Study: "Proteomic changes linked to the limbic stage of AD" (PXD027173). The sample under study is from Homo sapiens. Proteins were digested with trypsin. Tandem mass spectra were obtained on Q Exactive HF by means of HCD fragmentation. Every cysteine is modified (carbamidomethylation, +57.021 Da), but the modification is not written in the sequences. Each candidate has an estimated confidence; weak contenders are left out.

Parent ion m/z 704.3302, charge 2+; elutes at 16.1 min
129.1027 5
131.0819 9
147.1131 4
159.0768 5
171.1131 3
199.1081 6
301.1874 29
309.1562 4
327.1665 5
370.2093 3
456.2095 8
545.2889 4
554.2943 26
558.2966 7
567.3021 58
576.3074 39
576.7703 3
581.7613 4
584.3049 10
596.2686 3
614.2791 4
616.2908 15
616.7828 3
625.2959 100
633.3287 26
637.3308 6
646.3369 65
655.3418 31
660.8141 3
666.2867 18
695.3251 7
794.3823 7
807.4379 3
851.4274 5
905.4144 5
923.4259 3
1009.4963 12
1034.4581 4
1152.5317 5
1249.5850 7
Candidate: SAPTQEKPTS(+79.97)PGK
Match confidence: 0.90
Alternatives: SAPTQEKPT(+79.97)SPGK (0.05)
The doubt is over which residue is modified.
Chemical formula: C56H95N16O24P
Theoretical neutral mass: 1406.6443 Da
Precursor error: +1.1 ppm
Intensity explained: 64%
Cleavages seen: 8 of 12
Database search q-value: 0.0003
Protein match: Sorbin and SH3 domain-containing protein 1 (SORBS1, Q9BX66)
Taxon: Homo sapiens
Measured neutral mass: 1406.646 Da
Termini: one end was not made by the enzyme
Residues whose order the peaks leave open: T4-Q5, P8-S10, P11-G12
What each peak is (top candidate):
mz,ion
147.11,y1
301.19,y3
666.29,y6
794.38,y7
923.43,y8
1152.53,y10
576.77,y10²⁺
1249.59,y11
625.30,y11²⁺
660.81,y12²⁺
159.08,b2
614.28,b6
129.10,y1-H2O
370.21,y4-H3PO4
905.41,y8-H2O
1034.46,y9-NH3
576.31,y11-H3PO4²⁺
616.29,y11-H2O²⁺
616.78,y11-NH3²⁺
596.27,b6-H2O
1009.50,b10-H3PO4
131.08,a2
655.34,parent-H3PO4²⁺
695.33,parent-H2O²⁺
171.11,internal-PT-CO
199.11,internal-PT
309.16,internal-PTQ-H2O
327.17,internal-PTQ
456.21,internal-PTQE
584.30,internal-PTQEK